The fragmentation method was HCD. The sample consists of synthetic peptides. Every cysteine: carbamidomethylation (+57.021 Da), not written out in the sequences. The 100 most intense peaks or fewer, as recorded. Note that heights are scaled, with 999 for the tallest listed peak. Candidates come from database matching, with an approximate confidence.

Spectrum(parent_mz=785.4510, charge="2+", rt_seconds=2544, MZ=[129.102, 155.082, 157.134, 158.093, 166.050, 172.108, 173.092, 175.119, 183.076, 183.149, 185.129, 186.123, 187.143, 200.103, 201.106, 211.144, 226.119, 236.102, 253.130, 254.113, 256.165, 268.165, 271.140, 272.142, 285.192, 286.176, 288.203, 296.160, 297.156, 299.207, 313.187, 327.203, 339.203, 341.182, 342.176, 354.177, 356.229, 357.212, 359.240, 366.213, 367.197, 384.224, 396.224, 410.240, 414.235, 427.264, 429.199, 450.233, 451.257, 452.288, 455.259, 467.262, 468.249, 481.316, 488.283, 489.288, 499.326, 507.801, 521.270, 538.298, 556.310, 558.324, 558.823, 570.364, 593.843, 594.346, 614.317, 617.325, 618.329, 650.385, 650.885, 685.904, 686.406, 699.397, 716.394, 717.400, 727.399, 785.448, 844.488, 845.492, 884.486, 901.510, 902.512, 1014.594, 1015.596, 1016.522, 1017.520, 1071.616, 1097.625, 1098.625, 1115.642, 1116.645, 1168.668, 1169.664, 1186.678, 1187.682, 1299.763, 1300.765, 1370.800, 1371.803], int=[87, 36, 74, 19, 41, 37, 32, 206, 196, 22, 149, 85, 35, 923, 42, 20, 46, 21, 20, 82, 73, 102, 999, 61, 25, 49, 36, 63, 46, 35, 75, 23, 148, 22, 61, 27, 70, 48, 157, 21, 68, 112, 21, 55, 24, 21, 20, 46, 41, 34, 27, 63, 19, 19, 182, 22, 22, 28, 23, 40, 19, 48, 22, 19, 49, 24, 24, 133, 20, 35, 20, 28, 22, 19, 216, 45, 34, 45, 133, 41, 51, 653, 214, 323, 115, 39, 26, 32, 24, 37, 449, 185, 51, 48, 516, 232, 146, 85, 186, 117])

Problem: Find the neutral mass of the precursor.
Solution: The value is 1568.887 Da, the product of (m/z − 1.00728) and 2.

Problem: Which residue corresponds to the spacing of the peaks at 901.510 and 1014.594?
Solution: With a residue mass of 113.084, leucine or isoleucine (L/I) matches the gap of 113.084.

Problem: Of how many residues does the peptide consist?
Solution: A total of 15 residues.

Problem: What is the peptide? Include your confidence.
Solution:
1. AQALATLGKVEEALR [99%]

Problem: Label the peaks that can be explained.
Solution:
y1 175.12
y2 288.20
y3 359.24
y4 488.28
y5 617.33
y6 716.39
y7 844.49
y8 901.51
y8^2 451.26
y9 1014.59
y9^2 507.80
y10 1115.64
y10^2 558.32
y11 1186.68
y11^2 593.84
y12 1299.76
y12^2 650.39
y13 1370.80
y13^2 685.90
b2 200.10
b3 271.14
b4 384.22
b5 455.26
b6 556.31
y1-NH3 158.09
y7-NH3^2 414.24
y8-NH3 884.49
y10-H2O 1097.63
y11-H2O 1168.67
b2-NH3 183.08
b3-H2O 253.13
b3-NH3 254.11
b4-H2O 366.21
b4-NH3 367.20
b6-H2O 538.30
a2 172.11
a4 356.23
a5 427.26
prec^2 785.45
internal-AT-H2O 155.08
internal-AL-CO 157.13
internal-AT 173.09
internal-AL 185.13
internal-GK 186.12
internal-ALA 256.17
internal-LAT-H2O 268.17
internal-GKV 285.19
internal-LAT 286.18
internal-LGK 299.21
internal-QAL 313.19
internal-KVE-H2O 339.20
internal-KVE 357.21
internal-VEEA 429.20
b2+i 201.11
b3+i 272.14
y4+i 489.29
y10^2+i 558.82
y11^2+i 594.35
y5+i 618.33
y12^2+i 650.89
y13^2+i 686.41
y6+i 717.40
y7+i 845.49
y8+i 902.51
y9+i 1015.60
y10+i 1116.65
y11-H2O+i 1169.66
y11+i 1187.68
y12+i 1300.77
y13+i 1371.80

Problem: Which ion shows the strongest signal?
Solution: m/z 271.140 represents b3, namely the first 3 residues (AQA), charge 1+.